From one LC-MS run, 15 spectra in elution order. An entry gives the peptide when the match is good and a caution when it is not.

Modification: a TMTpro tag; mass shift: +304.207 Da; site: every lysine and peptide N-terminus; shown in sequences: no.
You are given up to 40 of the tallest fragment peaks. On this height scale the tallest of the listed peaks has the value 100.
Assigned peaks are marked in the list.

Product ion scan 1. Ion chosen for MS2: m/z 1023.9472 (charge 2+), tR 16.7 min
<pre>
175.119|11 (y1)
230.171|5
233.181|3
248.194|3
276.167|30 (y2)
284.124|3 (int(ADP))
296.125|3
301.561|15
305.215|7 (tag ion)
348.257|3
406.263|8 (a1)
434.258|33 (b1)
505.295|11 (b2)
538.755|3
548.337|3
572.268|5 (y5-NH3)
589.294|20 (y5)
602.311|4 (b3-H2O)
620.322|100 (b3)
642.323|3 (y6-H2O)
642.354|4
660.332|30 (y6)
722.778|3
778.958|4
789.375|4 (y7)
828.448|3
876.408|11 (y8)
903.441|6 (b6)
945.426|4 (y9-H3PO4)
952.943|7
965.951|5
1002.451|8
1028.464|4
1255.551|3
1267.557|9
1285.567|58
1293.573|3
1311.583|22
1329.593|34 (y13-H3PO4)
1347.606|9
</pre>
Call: EADPGETS(+79.97)SEAPSETR
Certainty: fairly high
Runners-up: EADPGET(+79.97)SSEAPSETR - very low
Too few site-determining ions to place the modification firmly.
Modifications: phosphorylation on S8; Calculated mass: 2045.8751 Da; Precursor mass error: +2.3 ppm

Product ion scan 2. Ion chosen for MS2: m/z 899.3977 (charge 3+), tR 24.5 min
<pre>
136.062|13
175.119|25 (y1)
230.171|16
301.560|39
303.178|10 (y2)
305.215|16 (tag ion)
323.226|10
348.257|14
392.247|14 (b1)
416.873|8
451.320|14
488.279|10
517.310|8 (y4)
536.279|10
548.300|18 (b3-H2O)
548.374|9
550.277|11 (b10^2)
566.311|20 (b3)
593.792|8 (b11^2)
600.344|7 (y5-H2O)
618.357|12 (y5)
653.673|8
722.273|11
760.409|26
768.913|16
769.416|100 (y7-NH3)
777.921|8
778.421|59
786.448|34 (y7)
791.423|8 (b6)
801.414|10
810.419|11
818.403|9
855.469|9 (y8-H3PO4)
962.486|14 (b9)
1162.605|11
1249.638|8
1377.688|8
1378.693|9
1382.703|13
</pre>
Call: SSSPGAGGGHSTS(+79.97)TSTS(+79.97)PATTLQR
Certainty: very low
Runners-up: SSSPGAGGGHSTSTS(+79.97)TS(+79.97)PATTLQR - very low; SSSPGAGGGHSTSTST(+79.97)S(+79.97)PATTLQR - very low; SSSPGAGGGHSTST(+79.97)STS(+79.97)PATTLQR - very low
Too few site-determining ions to place the modification firmly.

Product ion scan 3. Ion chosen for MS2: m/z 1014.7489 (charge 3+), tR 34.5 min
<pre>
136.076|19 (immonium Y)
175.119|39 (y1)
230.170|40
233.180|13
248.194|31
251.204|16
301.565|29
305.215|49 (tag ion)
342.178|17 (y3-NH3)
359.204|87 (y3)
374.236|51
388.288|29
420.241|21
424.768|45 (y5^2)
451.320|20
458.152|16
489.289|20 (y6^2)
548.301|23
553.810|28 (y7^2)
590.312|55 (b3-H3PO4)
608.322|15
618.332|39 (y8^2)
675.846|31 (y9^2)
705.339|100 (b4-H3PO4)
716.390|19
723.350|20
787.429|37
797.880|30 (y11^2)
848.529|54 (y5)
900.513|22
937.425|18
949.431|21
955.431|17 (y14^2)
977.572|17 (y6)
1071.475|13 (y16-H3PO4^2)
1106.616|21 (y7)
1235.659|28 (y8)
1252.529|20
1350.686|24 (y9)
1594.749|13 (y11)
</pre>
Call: S(+79.97)TDDYS(+79.97)EADEDDEEEGKPSR
Certainty: low
Runners-up: STDDY(+79.97)S(+79.97)EADEDDEEEGKPSR - very low; S(+79.97)TDDY(+79.97)SEADEDDEEEGKPSR - very low; ST(+79.97)DDYS(+79.97)EADEDDEEEGKPSR - very low
Too few site-determining ions to place the modification firmly.

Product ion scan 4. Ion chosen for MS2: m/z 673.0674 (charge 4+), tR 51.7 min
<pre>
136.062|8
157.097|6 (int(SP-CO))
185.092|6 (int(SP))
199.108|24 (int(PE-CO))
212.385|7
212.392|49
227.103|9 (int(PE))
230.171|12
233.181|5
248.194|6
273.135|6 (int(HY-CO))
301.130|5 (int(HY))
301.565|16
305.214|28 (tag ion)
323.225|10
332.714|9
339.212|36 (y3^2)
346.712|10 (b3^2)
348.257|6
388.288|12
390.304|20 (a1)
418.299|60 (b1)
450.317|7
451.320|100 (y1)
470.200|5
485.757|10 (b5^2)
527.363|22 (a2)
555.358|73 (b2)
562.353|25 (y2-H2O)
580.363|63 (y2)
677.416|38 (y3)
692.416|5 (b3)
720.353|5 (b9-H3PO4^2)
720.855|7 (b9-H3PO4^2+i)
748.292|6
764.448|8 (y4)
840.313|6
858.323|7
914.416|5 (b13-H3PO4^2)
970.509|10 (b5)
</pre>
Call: LHHYDERS(+79.97)DGESDSPEK
Certainty: fairly high
Runners-up: LHHYDERSDGES(+79.97)DSPEK - very low
Too few site-determining ions to place the modification firmly.
Modifications: phosphorylation on S8; Calculated mass: 2688.2314 Da; Precursor mass error: +3.4 ppm

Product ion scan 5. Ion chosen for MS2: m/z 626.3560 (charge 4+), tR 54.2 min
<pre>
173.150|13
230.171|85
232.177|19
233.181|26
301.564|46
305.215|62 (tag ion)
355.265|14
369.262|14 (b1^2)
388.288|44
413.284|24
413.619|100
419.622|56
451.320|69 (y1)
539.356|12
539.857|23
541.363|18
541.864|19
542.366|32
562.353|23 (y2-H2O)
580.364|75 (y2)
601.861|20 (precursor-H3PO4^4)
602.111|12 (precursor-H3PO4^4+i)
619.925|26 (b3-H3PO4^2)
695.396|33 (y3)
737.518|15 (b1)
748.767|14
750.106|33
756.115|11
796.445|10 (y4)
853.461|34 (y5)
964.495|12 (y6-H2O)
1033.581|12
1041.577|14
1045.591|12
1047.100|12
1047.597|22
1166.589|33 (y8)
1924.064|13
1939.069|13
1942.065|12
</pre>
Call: KKS(+79.97)PSEGTDEK
Certainty: high
Modifications: phosphorylation on S3; Calculated mass: 2501.3885 Da; Precursor mass error: +2.6 ppm

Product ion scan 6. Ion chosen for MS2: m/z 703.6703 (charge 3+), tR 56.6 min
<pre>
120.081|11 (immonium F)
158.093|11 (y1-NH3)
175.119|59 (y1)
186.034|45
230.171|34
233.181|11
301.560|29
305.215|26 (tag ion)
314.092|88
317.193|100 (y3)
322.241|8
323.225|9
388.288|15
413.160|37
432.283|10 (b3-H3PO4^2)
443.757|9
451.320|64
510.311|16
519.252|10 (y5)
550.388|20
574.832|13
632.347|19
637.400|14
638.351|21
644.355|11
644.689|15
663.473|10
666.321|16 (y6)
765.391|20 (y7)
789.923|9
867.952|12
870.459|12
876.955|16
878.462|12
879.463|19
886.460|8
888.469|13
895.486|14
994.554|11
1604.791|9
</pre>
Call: KGS(+79.97)SS(+79.97)EVFSDAAR
Certainty: low
Runners-up: KGS(+79.97)S(+79.97)SEVFSDAAR - low
Too few site-determining ions to place the modification firmly.

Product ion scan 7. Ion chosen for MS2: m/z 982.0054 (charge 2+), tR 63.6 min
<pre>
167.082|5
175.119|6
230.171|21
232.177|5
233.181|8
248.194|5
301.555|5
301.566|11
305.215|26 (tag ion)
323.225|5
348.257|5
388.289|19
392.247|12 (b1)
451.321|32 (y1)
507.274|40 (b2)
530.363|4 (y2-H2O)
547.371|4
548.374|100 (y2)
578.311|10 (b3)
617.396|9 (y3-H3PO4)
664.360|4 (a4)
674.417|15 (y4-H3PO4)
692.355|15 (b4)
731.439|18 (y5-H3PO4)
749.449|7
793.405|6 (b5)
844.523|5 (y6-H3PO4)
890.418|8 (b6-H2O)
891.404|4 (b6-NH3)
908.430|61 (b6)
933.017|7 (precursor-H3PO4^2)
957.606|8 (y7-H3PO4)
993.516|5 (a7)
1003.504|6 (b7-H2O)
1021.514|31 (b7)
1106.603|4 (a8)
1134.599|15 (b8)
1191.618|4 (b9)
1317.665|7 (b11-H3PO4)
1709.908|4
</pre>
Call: SDANTDLIGGS(+79.97)PK
Certainty: high
Modifications: phosphorylation on S11; Calculated mass: 1961.9956 Da; Precursor mass error: +0.3 ppm

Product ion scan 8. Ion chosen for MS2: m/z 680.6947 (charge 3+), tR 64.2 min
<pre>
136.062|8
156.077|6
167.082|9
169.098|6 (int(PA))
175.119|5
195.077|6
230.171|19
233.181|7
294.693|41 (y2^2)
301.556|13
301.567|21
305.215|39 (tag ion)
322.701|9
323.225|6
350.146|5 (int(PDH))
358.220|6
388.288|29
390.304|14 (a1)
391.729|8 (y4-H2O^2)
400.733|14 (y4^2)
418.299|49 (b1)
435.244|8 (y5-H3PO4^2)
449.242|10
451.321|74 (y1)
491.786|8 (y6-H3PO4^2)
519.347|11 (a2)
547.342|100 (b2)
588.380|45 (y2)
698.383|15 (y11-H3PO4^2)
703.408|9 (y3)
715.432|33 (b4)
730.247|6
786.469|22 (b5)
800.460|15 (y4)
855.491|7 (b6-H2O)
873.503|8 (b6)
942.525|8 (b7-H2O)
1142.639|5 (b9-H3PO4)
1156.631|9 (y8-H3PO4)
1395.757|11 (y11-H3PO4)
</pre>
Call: LEPAASSLS(+79.97)PDHK
Certainty: high
Modifications: phosphorylation on S9; Calculated mass: 2039.0586 Da; Precursor mass error: +1.8 ppm

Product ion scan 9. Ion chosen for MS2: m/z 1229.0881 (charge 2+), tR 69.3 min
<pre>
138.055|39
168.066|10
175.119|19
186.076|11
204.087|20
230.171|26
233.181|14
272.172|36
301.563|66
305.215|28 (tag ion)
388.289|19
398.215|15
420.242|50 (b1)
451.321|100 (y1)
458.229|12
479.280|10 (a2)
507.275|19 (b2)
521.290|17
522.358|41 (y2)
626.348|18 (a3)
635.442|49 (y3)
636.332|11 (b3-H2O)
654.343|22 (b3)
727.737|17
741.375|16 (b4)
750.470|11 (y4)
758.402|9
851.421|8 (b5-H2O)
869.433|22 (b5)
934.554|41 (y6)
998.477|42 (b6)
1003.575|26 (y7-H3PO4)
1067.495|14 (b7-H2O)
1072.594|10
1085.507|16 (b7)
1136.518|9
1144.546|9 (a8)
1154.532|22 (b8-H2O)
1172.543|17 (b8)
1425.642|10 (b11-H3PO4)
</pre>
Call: DSFSQESSPSS(+79.97)PSDLAK
Certainty: fairly high
Modifications: phosphorylation on S11; Calculated mass: 2456.1605 Da; Precursor mass error: +0.5 ppm

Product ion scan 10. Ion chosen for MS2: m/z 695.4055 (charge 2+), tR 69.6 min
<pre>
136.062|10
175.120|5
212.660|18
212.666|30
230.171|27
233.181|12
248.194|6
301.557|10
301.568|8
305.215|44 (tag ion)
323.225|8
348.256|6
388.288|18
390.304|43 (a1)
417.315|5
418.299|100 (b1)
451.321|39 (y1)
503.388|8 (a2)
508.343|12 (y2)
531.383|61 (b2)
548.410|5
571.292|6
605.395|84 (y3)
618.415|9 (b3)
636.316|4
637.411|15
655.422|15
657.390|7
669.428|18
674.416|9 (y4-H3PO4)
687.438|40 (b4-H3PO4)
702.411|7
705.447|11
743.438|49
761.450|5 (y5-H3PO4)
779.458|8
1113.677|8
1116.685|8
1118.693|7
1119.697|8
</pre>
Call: LLSS(+79.97)PGK
Certainty: high
Modifications: phosphorylation on S4; Calculated mass: 1388.7926 Da; Precursor mass error: +2.8 ppm

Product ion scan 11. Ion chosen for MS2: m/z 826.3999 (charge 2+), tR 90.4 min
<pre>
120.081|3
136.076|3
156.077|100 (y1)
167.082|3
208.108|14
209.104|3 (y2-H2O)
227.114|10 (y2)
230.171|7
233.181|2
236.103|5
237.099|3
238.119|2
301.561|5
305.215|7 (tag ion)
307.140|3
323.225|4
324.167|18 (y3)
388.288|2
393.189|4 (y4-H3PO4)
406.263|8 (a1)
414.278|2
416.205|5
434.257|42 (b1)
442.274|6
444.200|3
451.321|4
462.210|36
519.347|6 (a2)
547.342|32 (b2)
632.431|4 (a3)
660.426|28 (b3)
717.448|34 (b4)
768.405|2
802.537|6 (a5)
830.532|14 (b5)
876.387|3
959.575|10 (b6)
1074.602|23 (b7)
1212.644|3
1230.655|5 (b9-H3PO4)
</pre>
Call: ELLGLEDSS(+79.97)PAH
Certainty: fairly high
Runners-up: ELLGLEDS(+79.97)SPAH - very low
Too few site-determining ions to place the modification firmly.
Modifications: phosphorylation on S9; Calculated mass: 1650.7827 Da; Precursor mass error: +1.6 ppm

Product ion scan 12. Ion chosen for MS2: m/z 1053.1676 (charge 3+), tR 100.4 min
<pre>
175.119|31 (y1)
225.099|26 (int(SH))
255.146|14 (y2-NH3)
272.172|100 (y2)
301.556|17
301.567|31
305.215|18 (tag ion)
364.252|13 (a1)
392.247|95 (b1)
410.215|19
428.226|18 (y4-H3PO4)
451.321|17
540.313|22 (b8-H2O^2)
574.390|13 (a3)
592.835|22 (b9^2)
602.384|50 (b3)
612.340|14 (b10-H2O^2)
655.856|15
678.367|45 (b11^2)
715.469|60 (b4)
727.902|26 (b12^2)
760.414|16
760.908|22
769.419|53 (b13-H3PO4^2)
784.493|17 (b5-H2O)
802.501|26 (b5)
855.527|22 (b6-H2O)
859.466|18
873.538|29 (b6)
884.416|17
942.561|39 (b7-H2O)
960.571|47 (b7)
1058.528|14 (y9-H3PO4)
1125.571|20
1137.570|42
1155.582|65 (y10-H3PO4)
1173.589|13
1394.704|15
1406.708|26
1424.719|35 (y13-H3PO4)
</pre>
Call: SPLLSASHSGNVT(+79.97)PTAPPYLQESS(+79.97)PR
Certainty: fairly high
Runners-up: SPLLSASHSGNVT(+79.97)PTAPPYLQES(+79.97)SPR - very low
Too few site-determining ions to place the modification firmly.
Modifications: phosphorylation on T13 and phosphorylation on S24; Calculated mass: 3156.4855 Da; Precursor mass error: -1.4 ppm

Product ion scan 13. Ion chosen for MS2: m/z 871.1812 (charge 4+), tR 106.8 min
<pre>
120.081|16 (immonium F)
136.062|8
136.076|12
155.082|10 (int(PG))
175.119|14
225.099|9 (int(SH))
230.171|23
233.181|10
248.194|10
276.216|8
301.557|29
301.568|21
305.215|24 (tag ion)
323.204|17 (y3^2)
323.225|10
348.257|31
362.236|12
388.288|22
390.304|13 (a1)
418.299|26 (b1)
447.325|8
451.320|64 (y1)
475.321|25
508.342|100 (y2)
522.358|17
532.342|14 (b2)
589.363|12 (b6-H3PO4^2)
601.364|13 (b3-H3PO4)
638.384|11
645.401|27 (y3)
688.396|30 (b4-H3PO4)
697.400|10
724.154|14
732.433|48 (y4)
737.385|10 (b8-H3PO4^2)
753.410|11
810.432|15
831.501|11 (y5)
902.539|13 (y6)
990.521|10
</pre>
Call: INS(+79.97)SGKES(+79.97)PGSSEFFQEAVSHGK
Certainty: low
Runners-up: INSS(+79.97)GKES(+79.97)PGSSEFFQEAVSHGK - very low; INS(+79.97)SGKESPGSS(+79.97)EFFQEAVSHGK - very low; INS(+79.97)SGKESPGS(+79.97)SEFFQEAVSHGK - very low
Too few site-determining ions to place the modification firmly.

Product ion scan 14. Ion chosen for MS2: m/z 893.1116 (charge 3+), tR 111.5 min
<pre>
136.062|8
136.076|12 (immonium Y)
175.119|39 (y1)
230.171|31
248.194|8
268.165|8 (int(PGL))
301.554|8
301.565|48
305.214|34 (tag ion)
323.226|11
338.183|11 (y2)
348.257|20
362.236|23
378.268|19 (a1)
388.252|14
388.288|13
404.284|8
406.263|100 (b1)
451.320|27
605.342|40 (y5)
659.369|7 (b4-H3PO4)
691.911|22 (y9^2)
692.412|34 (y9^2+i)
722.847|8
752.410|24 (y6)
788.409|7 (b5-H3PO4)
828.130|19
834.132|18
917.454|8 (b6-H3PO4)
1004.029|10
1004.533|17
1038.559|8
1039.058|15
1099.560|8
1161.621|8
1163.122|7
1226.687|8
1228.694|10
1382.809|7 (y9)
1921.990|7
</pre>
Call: TPSS(+79.97)EEIS(+79.97)PTKFPGLYR
Certainty: low
Runners-up: TPS(+79.97)SEEIS(+79.97)PTKFPGLYR - low
Too few site-determining ions to place the modification firmly.

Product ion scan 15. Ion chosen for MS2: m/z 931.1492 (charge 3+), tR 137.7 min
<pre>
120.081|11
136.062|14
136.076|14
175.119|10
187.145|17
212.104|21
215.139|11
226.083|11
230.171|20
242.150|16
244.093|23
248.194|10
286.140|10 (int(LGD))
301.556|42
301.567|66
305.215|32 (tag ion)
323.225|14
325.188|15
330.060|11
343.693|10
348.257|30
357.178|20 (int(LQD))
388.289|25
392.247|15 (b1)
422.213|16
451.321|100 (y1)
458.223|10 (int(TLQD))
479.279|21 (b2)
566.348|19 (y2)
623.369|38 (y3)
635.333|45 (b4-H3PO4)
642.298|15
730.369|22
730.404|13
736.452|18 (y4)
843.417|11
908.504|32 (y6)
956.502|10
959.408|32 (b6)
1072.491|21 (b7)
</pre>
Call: SSSS(+79.97)PELQTLQDILGDLGDK
Certainty: medium
Runners-up: SSS(+79.97)SPELQTLQDILGDLGDK - very low
Too few site-determining ions to place the modification firmly.

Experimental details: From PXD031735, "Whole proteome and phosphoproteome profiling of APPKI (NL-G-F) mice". The sample was prepared from Mus musculus. Sample details: material: brain. Proteins were cut into peptides with trypsin. The instrument in this experiment was Q Exactive HF; ions were fragmented by HCD.